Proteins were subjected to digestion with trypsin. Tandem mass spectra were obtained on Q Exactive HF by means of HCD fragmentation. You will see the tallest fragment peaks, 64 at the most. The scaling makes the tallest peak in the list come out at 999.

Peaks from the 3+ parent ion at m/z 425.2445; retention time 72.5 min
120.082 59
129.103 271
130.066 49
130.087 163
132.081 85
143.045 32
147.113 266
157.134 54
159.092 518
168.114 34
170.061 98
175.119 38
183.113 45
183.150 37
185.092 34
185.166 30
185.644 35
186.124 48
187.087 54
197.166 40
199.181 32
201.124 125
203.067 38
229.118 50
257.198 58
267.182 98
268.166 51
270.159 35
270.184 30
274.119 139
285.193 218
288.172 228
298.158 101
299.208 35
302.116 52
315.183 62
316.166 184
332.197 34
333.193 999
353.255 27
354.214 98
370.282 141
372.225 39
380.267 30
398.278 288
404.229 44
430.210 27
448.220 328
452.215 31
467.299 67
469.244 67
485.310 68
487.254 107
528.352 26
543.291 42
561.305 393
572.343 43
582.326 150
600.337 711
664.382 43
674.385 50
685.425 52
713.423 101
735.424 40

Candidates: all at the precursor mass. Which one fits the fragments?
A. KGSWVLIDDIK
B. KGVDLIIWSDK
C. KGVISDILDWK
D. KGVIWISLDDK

KGVISDILDWK, option C.

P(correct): 99%
Peak labels: [(129.103, "y1-H2O"), (130.087, "y1-NH3"), (147.113, "y1"), (159.092, "immonium W"), (168.114, "b2-H2O"), (183.113, "internal IS-H2O"), (186.124, "b2"), (201.124, "internal IS"), (203.067, "internal SD"), (229.118, "internal DI"), (257.198, "a3"), (267.182, "b3-H2O"), (268.166, "b3-NH3"), (270.184, "internal GVI"), (274.119, "internal DW-CO"), (285.193, "b3"), (302.116, "internal DW"), (315.183, "y2-H2O"), (316.166, "y2-NH3"), (333.193, "y2"), (370.282, "a4"), (380.267, "b4-H2O"), (398.278, "b4"), (430.210, "y3-H2O"), (448.220, "y3"), (467.299, "b5-H2O"), (485.310, "b5"), (543.291, "y4-H2O"), (561.305, "y4"), (572.343, "a6"), (582.326, "b6-H2O"), (600.337, "b6"), (674.385, "y5"), (685.425, "a7"), (713.423, "b7")]